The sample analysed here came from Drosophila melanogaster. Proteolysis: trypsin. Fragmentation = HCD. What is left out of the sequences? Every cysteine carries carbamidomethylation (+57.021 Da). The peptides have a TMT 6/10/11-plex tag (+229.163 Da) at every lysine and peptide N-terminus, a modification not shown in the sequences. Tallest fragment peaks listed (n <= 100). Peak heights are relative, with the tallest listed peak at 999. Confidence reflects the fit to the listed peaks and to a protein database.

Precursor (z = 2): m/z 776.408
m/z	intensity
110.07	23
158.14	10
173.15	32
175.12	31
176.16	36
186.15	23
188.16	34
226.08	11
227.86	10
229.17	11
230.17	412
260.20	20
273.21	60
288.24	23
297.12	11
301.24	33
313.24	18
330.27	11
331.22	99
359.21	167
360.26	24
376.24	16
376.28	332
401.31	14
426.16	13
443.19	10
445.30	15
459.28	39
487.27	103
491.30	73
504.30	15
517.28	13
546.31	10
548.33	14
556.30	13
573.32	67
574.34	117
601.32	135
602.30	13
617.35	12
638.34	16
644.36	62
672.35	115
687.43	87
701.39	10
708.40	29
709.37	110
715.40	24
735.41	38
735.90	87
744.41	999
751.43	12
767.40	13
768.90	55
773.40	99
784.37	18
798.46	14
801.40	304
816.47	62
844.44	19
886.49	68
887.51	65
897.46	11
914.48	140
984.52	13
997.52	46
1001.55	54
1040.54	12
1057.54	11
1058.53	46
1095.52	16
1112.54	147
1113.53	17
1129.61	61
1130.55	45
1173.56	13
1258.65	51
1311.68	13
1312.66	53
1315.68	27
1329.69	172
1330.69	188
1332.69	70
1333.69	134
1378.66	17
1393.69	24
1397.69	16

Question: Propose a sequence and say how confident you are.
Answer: EQNAELM[Oxidation]DK
Estimated confidence: 99%

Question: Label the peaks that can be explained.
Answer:
230.17 → intact tag
331.22 → a1
359.21 → b1
376.28 → y1
443.19 → int QNAE
459.28 → a2
487.27 → b2
491.30 → y2
573.32 → a3
574.34 → y3-CH4SO
601.32 → b3
638.34 → y3
644.36 → a4
672.35 → b4
687.43 → y4-CH4SO
744.41 → p-CH4SO++
751.43 → y4
767.40 → p-H2O++
773.40 → a5
784.37 → b5-NH3
801.40 → b5
816.47 → y5-CH4SO
886.49 → a6
887.51 → y6-CH4SO
897.46 → b6-NH3
914.48 → b6
997.52 → b7-CH4SO
1001.55 → y7-CH4SO
1112.54 → b8-CH4SO
1129.61 → y8-CH4SO

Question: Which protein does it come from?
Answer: GrpE protein homolog, mitochondrial (Roe1, P48604), residues 67 to 75; it is shared, with other genes numbering 1.

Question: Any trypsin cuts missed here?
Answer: Missed sites: 0.

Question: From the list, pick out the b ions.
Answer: b1, b2, b3, b4, b5 and b6.